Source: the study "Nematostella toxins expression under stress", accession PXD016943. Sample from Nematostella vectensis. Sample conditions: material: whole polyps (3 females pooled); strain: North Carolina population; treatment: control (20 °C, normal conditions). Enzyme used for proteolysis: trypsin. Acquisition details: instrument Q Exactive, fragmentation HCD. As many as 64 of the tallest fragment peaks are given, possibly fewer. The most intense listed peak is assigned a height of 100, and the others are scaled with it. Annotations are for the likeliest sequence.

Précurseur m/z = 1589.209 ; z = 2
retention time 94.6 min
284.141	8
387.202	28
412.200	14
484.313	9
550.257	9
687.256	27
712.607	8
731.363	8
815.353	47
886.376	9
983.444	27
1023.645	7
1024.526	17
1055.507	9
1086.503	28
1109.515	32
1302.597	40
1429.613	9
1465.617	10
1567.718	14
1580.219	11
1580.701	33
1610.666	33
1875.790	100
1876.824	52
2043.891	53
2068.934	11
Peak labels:
mz,ion
387.202,y3 +PDR
550.257,y4 +Y
1109.515,y9
1610.666,y13
1875.790,y16 +PPA
2043.891,y18 +PA
1086.503,y19 2+ +K
1429.613,y24 2+
731.363,b6
1302.597,b11
1567.718,b14 +PPA
1580.219,prec-H2O 2+
1580.701,prec-NH3 2+
284.141,internal-PW
412.200,internal-PWQ
687.256,internal-PWQC[Carbamidomethyl]D
815.353,internal-PWQC[Carbamidomethyl]DK
Peptide: TFAPWQC[Carbamidomethyl]DKPAPPAPC[Carbamidomethyl]EDVNVC[Carbamidomethyl]SYPDR
P(correct): 0.90
Mods: carbamidomethylation on C7, carbamidomethylation on C16 and carbamidomethylation on C22
Chemical formula: C138H201N37O44S3
Bond coverage: 9 of 26
Species: Nematostella vectensis
Neutral mass: 3176.403 Da